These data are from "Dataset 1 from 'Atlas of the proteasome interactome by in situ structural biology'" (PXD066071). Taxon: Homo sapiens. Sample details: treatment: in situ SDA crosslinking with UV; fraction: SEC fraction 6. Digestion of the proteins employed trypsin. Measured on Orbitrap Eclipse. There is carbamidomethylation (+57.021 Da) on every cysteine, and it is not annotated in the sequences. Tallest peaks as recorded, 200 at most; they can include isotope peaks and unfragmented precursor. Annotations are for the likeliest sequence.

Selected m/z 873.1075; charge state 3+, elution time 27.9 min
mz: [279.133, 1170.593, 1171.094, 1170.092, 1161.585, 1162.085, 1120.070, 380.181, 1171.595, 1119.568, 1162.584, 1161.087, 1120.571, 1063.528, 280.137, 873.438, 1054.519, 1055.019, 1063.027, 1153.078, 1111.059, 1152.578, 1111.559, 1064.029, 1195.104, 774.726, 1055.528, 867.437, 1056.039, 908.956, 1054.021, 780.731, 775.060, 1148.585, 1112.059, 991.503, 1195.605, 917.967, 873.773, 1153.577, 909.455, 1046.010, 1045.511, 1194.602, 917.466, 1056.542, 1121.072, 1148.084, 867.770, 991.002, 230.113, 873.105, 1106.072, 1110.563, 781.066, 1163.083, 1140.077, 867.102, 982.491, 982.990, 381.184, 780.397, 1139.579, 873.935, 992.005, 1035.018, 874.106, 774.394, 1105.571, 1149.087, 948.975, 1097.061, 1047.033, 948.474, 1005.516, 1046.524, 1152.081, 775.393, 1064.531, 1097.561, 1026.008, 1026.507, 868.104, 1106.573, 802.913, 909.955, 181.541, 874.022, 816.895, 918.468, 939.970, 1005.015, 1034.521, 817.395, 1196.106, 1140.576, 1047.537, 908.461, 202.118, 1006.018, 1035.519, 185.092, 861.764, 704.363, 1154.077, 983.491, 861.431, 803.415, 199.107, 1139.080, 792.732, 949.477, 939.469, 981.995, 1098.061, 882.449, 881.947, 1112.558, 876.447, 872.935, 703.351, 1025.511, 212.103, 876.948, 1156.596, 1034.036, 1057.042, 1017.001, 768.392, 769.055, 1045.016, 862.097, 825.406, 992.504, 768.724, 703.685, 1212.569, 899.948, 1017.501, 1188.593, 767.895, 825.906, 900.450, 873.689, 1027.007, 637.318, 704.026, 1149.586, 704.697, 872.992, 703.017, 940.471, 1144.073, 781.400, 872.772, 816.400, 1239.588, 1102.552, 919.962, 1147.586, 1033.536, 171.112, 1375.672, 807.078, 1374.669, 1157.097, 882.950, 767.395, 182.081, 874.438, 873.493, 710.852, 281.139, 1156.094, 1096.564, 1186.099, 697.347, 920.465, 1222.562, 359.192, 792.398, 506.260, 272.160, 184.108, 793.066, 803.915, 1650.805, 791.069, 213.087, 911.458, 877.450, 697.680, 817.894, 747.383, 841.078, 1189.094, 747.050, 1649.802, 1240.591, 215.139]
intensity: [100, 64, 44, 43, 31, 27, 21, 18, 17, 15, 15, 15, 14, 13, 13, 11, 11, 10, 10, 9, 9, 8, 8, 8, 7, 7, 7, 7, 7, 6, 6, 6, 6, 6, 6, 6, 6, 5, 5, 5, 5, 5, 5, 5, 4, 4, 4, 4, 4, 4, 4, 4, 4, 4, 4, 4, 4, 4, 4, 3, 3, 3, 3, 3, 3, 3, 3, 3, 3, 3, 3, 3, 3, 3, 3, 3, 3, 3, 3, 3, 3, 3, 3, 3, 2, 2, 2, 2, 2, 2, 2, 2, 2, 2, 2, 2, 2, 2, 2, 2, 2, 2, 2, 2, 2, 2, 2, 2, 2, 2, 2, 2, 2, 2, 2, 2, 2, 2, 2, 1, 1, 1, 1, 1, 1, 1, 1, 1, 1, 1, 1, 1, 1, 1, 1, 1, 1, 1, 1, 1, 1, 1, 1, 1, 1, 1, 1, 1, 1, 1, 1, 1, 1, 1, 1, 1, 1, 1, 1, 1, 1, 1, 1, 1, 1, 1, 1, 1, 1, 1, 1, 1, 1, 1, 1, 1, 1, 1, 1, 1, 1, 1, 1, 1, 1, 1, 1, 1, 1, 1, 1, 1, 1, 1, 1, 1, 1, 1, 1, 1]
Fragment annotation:
182.081 → y1+ +Y
279.133 → y2+ +P
380.181 → y3+ +T
637.318 → y6+ +SGI
1194.602 → y22++
230.113 → b2+ +QT
1239.588 → b11+
767.895 → b14++ +PVV
1649.802 → b15+ +D
825.406 → b15++
881.947 → b16++ +L
917.466 → b17++ +A
991.002 → b18++ +F
1034.521 → b19++ +S
1063.027 → b20++ +G
1119.568 → b21++ +I
1170.092 → b22++ +T
1186.099 → y22-NH3++
212.103 → b2-H2O+
213.087 → b2-NH3+
1222.562 → b11-NH3+
816.400 → b15-H2O++
816.895 → b15-NH3++
908.461 → b17-H2O++
908.956 → b17-NH3++
981.995 → b18-H2O++
982.491 → b18-NH3++
1025.511 → b19-H2O++
1026.008 → b19-NH3++
1054.021 → b20-H2O++
1054.519 → b20-NH3++
1110.563 → b21-H2O++
1111.059 → b21-NH3++
1161.087 → b22-H2O++
1161.585 → b22-NH3++
202.118 → a2+
867.102 → prec-H2O+++
867.437 → prec-NH3+++
873.105 → prec+++
171.112 → int. GI
199.107 → int. TP
215.139 → int. LT
272.160 → int. GIT
359.192 → int. SGIT
280.137 → y2+ iso1
281.139 → y2+ iso2
381.184 → y3+ iso1
768.392 → b14++ iso1
817.395 → b15-NH3++ iso1
817.894 → b15-NH3++ iso2
825.906 → b15++ iso1
867.770 → prec-NH3+++ iso1
868.104 → prec-NH3+++ iso2
873.438 → prec+++ iso1
873.773 → prec+++ iso2
874.106 → prec+++ iso3
882.449 → b16++ iso1
882.950 → b16++ iso2
909.455 → b17-NH3++ iso1
909.955 → b17-NH3++ iso2
917.967 → b17++ iso1
918.468 → b17++ iso2
982.990 → b18-NH3++ iso1
983.491 → b18-NH3++ iso2
991.503 → b18++ iso1
992.005 → b18++ iso2
992.504 → b18++ iso3
1026.507 → b19-NH3++ iso1
1027.007 → b19-NH3++ iso2
1035.018 → b19++ iso1
1035.519 → b19++ iso2
1055.019 → b20-NH3++ iso1
1055.528 → b20-NH3++ iso2
1056.039 → b20-NH3++ iso3
1063.528 → b20++ iso1
1064.029 → b20++ iso2
1064.531 → b20++ iso3
1111.559 → b21-NH3++ iso1
1112.059 → b21-NH3++ iso2
1112.558 → b21-NH3++ iso3
1120.070 → b21++ iso1
1120.571 → b21++ iso2
1121.072 → b21++ iso3
1162.085 → b22-NH3++ iso1
1162.584 → b22-NH3++ iso2
1163.083 → b22-NH3++ iso3
1170.593 → b22++ iso1
1171.094 → b22++ iso2
1171.595 → b22++ iso3
1195.104 → y22++ iso1
1195.605 → y22++ iso2
1196.106 → y22++ iso3
1240.591 → b11+ iso1
1650.805 → b15+ iso1
Peptide: QTPLTCSGHTRPVVDLAFSGITPY
Confidence: high
Runners-up: n/a
Modifications: only the fixed ones
Mass error: +0.0 ppm
Bond coverage: 12 of 23
From protein: Serine-threonine kinase receptor-associated protein (STRAP, Q9Y3F4)
Location: 5-28
Protein's organism: Homo sapiens
Precursor neutral mass: 2616.301 Da
Termini: one end was not made by the enzyme
Order taken from the database: Q1-T2, P3-R11, P12-V14